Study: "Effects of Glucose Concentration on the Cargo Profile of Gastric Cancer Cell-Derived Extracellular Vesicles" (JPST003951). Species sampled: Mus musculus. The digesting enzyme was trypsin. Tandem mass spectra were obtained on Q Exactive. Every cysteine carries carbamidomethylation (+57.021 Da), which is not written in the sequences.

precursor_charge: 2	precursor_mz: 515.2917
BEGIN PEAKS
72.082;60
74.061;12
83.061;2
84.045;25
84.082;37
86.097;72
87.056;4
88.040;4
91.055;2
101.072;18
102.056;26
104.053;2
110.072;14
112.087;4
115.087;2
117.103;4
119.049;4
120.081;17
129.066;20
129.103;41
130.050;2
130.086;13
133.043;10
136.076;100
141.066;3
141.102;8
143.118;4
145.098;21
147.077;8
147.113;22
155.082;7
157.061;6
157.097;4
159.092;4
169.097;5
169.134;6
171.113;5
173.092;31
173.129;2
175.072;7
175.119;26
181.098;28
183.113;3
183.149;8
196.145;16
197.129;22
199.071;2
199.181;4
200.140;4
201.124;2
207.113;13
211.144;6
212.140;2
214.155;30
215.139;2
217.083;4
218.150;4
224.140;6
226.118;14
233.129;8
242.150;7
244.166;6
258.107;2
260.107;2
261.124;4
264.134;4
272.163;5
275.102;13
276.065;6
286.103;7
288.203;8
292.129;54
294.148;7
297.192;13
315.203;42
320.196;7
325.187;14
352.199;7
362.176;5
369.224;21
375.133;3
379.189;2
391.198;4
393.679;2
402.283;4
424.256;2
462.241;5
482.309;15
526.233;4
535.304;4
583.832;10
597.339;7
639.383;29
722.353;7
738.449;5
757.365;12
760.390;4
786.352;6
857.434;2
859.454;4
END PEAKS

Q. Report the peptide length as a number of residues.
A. Peptide length = 10 residues.

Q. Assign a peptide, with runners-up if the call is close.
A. YQVPGAVPAK, 99%

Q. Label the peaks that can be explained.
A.
| m/z | ion |
|---|---|
| 147.113 | y(1)+ |
| 218.150 | y(2)+ |
| 315.203 | y(3)+ |
| 639.383 | y(7)+ |
| 320.196 | y(7)++ |
| 738.449 | y(8)+ |
| 292.129 | b(2)+ |
| 391.198 | b(3)+ |
| 129.103 | y(1)-H2O+ |
| 130.086 | y(1)-NH3+ |
| 200.140 | y(2)-H2O+ |
| 201.124 | y(2)-NH3+ |
| 297.192 | y(3)-H2O+ |
| 275.102 | b(2)-NH3+ |
| 264.134 | a(2)+ |
| 226.118 | int PGA |
| 325.187 | int QVP |
| 72.082 | V immonium |
| 84.045 | Q-NH3 immonium |
| 84.082 | K-NH3 immonium |
| 101.072 | Q immonium |
| 136.076 | Y immonium |